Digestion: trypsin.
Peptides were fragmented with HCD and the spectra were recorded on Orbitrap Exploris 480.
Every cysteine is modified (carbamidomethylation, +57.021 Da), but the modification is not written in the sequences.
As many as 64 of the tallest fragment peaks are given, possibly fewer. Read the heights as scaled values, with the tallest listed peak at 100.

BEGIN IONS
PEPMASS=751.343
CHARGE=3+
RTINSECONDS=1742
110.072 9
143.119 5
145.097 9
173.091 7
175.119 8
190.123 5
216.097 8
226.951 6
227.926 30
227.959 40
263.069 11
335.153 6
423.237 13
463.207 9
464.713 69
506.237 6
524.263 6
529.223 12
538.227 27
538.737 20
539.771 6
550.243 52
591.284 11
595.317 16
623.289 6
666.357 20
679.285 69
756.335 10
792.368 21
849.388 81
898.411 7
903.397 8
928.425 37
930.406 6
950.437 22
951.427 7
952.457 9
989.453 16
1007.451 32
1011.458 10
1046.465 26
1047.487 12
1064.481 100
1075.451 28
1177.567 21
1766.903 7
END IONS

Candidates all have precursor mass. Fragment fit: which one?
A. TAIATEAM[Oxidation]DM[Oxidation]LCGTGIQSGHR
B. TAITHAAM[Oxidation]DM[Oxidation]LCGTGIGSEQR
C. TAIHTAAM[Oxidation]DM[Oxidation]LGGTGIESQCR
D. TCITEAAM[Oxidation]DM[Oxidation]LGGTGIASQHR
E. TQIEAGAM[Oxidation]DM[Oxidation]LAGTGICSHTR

C

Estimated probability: 99%
Fragment assignments:
- 175.119: y1
- 335.153: y2
- 463.207: y3
- 550.243: y4
- 679.285: y5
- 792.368: y6
- 849.388: y7
- 950.437: y8
- 1007.451: y9
- 1064.481: y10
- 1177.567: y11
- 173.091: b2
- 423.237: b4
- 595.317: b6
- 666.357: b7
- 928.425: b9
- 464.713: b9++
- 1075.451: b10
- 538.227: b10++
- 623.289: b12++
- 989.453: y9-H2O
- 1046.465: y10-H2O
- 1011.458: b10-CH4SO
- 529.223: b10-H2O++
- 145.097: a2
- 216.097: internal SQ
- 263.069: internal M[Oxidation]D
- 110.072: Imm-H